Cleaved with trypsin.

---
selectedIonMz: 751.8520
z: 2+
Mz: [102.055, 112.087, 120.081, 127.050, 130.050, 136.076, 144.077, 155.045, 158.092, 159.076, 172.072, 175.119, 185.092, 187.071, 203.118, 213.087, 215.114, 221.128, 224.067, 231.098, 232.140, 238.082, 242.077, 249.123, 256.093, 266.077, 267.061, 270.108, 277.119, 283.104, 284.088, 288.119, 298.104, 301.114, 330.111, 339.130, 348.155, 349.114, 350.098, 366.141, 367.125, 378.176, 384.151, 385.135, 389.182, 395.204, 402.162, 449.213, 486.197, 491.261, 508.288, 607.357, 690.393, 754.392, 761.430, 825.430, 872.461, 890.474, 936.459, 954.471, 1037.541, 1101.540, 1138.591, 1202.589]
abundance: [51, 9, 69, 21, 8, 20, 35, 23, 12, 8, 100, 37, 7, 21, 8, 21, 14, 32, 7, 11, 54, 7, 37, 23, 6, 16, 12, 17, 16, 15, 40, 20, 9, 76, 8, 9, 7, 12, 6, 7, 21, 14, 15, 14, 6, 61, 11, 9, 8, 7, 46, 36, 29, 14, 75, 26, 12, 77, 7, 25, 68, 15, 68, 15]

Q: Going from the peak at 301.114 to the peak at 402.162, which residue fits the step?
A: Gap of 101.048 observed, consistent with residue mass 101.048 for threonine (T).

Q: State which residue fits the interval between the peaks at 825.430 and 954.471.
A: The separation is 129.041, consistent with glutamine (Q) with deamidation at residue mass 129.043.

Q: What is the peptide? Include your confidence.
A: NGETFQ[+0.9840]AM[+15.9949]VLYGR
Est. probability: 99%

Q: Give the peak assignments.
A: Imm-E at 102.055, Imm-R-17 at 112.087, Imm-F at 120.081, Imm-Y at 136.076, a2 at 144.077, b2-17 at 155.045, y1-17 at 158.092, int. GE-28 at 159.076, b2 at 172.072, y1 at 175.119, int. GE at 187.071, int. ET-18 at 213.087, y2-17 at 215.114, int. TF-28 at 221.128, int. ET at 231.098, y2 at 232.140, int. TF at 249.123, int. GET-18 at 270.108, int. FQ[+0.9840] at 277.119, b3-18 at 283.104, b3-17 at 284.088, int. GET at 288.119, b3 at 301.114, int. FQ[+0.9840]A at 348.155, y3-17 at 378.176, b4-18 at 384.151, b4-17 at 385.135, y3 at 395.204, b4 at 402.162, y4-17 at 491.261, y4 at 508.288, y5 at 607.357, y6-64 at 690.393, y6 at 754.392, y7-64 at 761.430, y7 at 825.430, y8-64 at 890.474, y8 at 954.471, y9-64 at 1037.541, y9 at 1101.540, y10-64 at 1138.591, y10 at 1202.589

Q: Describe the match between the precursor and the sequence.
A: m/z calculated: 751.8508. Resulting error: +1.5 ppm.

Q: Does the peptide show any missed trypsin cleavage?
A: It has none.

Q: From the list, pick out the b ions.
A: b2, b3 and b4.

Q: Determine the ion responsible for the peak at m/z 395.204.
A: m/z: 395.204 | Ion: y3 | Description: the last 3 residues (YGR), charge 1+